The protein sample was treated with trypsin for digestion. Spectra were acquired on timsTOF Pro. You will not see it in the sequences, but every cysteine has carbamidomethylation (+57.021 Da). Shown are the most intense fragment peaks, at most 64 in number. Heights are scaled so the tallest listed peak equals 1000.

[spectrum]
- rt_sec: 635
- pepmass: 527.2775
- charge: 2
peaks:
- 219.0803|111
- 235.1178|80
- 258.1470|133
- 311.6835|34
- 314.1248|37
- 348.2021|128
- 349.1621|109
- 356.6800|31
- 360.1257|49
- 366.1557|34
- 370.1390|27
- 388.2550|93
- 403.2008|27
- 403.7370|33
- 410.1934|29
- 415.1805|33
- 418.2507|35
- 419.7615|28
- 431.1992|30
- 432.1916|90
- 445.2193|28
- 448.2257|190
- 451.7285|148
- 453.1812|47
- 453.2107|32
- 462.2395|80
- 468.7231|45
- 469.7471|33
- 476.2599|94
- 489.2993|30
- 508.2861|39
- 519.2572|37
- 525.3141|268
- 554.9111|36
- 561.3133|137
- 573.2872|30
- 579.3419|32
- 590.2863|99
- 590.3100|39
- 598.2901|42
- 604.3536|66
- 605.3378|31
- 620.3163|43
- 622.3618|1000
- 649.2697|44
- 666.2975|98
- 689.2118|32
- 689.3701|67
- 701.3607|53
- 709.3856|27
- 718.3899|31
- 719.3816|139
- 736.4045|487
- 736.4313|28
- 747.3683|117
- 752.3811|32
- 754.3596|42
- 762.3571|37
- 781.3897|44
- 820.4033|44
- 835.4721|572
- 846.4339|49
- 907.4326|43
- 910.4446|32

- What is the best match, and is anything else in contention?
    SMVNPHIQK: 0.99

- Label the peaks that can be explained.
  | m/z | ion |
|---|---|
| 622.3618 | y5 |
| 835.4721 | y7 |
| 736.4045 | y6 |
| 525.3141 | y4 |
| 448.2257 | VNPH internal |
| 719.3816 | y6-NH3 |
| 258.1470 | y2-NH3 |
| 348.2021 | PHI internal |
| 219.0803 | b2 |
| 349.1621 | NPH internal |
| 666.2975 | b6 |
| 476.2599 | PHIQ internal |
| 388.2550 | y3 |
| 432.1916 | b4 |
| 235.1178 | PH internal |
| 462.2395 | NPHI internal |
| 649.2697 | b6-NH3 |
| 907.4326 | b8 |
| 508.2861 | y4-NH3 |
| 762.3571 | b7-NH3 |
| 418.2507 | y7²⁺ |
| 311.6835 | y5²⁺ |
| 605.3378 | y5-NH3 |
| 445.2193 | b8-H2O²⁺ |

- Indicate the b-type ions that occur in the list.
  b2, b4, b6 and b8.